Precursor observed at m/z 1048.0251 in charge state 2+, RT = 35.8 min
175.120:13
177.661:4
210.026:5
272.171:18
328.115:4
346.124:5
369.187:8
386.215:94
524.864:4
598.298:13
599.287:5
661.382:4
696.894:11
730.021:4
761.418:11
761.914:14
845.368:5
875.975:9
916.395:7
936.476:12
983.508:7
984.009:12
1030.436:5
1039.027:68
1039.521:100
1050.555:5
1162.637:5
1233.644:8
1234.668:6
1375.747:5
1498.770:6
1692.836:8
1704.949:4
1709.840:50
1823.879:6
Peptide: ESEVEEAAAIIAQRPDNPR (prob. 0.99)
Elemental formula: C87H143N27O33
Mass error: +0.7 ppm
Bonds covered: 11 of 18
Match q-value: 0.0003
Protein: Drebrin (DBN1, Q16643)
Observed mass: 2094.036 Da
Cleavage: one end was not made by the enzyme
Peaks accounted for: 175.120 y1 +R, 272.171 y2 +P, 386.215 y3 +N, 598.298 y5 +PD, 661.382 y12²⁺, 696.894 y13²⁺ +A, 761.418 y14²⁺ +E, 983.508 y18²⁺, 346.124 b3 +ESE, 845.368 b8, 916.395 b9 +A, 1709.840 b16, 1823.879 b17 +N, 369.187 y3-NH3, 936.476 y8-NH3, 1162.637 y10-NH3, 1375.747 y13-NH3, 328.115 b3-H2O, 1692.836 b16-NH3, 1039.027 precursor-H2O²⁺, 1039.521 precursor-NH3²⁺, 761.914 y14²⁺ isotope, 984.009 y18²⁺ isotope

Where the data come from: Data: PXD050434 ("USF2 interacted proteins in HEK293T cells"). Sample: Homo sapiens. Experimental condition: strain: HEK293T; material: cells; genotype: overexpression of GFP-USF2; treatment: GFP-Trap pull-down (bait GFP-USF2); extract: GFP-Trap eluate. The enzyme used for digestion was trypsin. Fragment spectra were generated by HCD and measured on Orbitrap Exploris 240.